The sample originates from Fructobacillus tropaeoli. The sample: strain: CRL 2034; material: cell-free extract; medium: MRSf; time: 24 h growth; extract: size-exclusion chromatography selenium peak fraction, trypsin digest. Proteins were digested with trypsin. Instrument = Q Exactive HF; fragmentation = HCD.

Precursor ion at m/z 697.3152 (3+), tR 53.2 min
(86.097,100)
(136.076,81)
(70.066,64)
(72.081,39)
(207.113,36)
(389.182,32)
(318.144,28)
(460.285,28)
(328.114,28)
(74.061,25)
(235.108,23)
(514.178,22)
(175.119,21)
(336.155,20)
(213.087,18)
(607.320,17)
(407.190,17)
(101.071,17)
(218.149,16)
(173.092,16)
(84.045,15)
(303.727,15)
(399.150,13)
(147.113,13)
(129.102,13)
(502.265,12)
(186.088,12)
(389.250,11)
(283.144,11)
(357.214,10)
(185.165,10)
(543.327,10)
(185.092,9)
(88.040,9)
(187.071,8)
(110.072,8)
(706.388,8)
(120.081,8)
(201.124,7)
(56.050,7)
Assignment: AYTALPDDADADTYM[Oxidation]ATIR - 0.90
PTMs: oxidation on M15
Theoretical neutral mass: 2088.9310 Da
Backbone bonds with an ion: 7 of 18
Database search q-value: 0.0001
Measured neutral mass: 2088.924 Da
Ions assigned:
m/z 70.066: imm. P
m/z 74.061: imm. T
m/z 86.097: imm. L/I
m/z 88.040: imm. D
m/z 136.076: imm. Y
m/z 173.092: internal-TA
m/z 175.119: y1
m/z 185.092: internal-PD-CO
m/z 187.071: internal-DA
m/z 207.113: a2
m/z 213.087: internal-PD
m/z 235.108: b2
m/z 318.144: b3-H2O
m/z 328.114: internal-PDD
m/z 336.155: b3
m/z 389.182: b4-H2O
m/z 389.250: y3
m/z 399.150: internal-PDDA
m/z 407.190: b4
m/z 460.285: y4
m/z 502.265: b5-H2O
m/z 514.178: internal-PDDAD
m/z 543.327: y5-CH4SO
m/z 607.320: y5
m/z 706.388: y6-CH4SO